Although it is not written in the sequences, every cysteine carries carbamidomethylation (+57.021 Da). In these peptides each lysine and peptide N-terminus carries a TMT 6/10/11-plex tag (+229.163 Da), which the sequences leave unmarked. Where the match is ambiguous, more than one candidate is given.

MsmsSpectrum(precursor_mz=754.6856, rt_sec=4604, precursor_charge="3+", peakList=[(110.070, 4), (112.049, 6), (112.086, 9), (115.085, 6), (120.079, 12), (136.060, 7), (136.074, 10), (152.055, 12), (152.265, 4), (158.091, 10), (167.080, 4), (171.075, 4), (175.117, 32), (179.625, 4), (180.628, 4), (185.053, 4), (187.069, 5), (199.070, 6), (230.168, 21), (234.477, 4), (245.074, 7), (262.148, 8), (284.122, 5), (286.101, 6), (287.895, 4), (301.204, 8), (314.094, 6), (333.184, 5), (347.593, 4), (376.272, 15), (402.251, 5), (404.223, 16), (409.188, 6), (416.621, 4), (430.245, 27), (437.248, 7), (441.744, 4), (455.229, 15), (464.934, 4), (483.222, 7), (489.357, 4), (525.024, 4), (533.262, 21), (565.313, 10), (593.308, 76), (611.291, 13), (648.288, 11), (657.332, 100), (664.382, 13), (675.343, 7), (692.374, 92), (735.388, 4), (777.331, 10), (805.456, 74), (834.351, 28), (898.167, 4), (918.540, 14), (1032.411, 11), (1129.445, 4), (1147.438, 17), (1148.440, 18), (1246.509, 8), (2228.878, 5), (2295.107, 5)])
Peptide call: AEYVLIVDS[Phospho]EGEDEAASR - 0.99
Mods: phosphorylation on S9
Formula: C90[13C]4H150N22[15N]O39P
Calculated monoisotopic mass: 2261.0303 Da
Precursor mass error: +2.0 ppm
Explained intensity: 64%
Cleavages seen: 14 of 17
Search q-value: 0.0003
Source protein: Muscular LMNA-interacting protein (MLIP, Q5VWP3)
Protein's organism: Homo sapiens
Order not shown by the fragments: V7-E10
Fragment matches: 692.37 = b4 | 593.31 = b3 | 805.46 = b5 | 175.12 = y1 | 834.35 = y8 | 430.25 = b2 | 230.17 = whole tag | 533.26 = y5 | 1148.44 = y11-H3PO4 isotope | 1147.44 = y11-H3PO4 | 404.22 = y4 | 918.54 = b6 | 664.38 = a4 | 648.29 = y6 | 1032.41 = y10-H3PO4 | 565.31 = a3 | 158.09 = y1-NH3 | 777.33 = y7 | 136.07 = imm. Y | 112.09 = imm. R-NH3 | 301.20 = b1 | 262.15 = y2 | 1246.51 = y12-H3PO4 | 245.07 = int(ED) | 333.18 = y3 | 402.25 = a2 | 187.07 = int(EG)

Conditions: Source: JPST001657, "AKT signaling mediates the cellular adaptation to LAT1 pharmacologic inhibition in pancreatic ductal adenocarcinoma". Material from Homo sapiens was analysed. enzyme=trypsin. Instrument = Q Exactive.